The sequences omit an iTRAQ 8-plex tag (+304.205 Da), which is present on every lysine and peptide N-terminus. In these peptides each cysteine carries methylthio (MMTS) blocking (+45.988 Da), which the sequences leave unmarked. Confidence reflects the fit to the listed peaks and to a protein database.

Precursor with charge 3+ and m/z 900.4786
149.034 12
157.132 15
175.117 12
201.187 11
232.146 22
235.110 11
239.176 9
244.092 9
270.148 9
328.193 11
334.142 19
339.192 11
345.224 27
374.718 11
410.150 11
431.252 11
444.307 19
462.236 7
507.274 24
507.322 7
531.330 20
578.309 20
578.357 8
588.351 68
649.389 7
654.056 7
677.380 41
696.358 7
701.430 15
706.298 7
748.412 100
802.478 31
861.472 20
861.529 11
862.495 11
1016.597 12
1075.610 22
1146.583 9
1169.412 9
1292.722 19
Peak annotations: 175.12 [y1] | 345.22 [y3] | 531.33 [y5] | 588.35 [y6] | 701.43 [y7] | 802.48 [y8] | 507.27 [b2] | 578.31 [b3] | 677.38 [b4] | 748.41 [b5] | 1075.61 [b8] | 328.19 [y3-NH3] | 244.09 [int(QD)] | 334.14 [int(DAF)]
Proposed peptide: SDAVALVDAFDFQDVTLGSVLGR
Conf.: confident
Mods: only the fixed ones
Formula: C113[13C]7H191N30[15N]O39
Backbone bonds with an ion: 11 of 22
From protein: Peroxisomal acyl-coenzyme A oxidase 1 (ACOX1, Q15067)
Order not shown by the fragments: S1-D2, L6-D8, A9-V15, S19-V20, L21-G22

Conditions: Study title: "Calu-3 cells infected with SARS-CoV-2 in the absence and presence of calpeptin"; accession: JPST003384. Sample from Homo sapiens. Sample conditions: strain: Calu-3; material: cells. The protease used was trypsin. The measurements were made on TripleTOF 5600.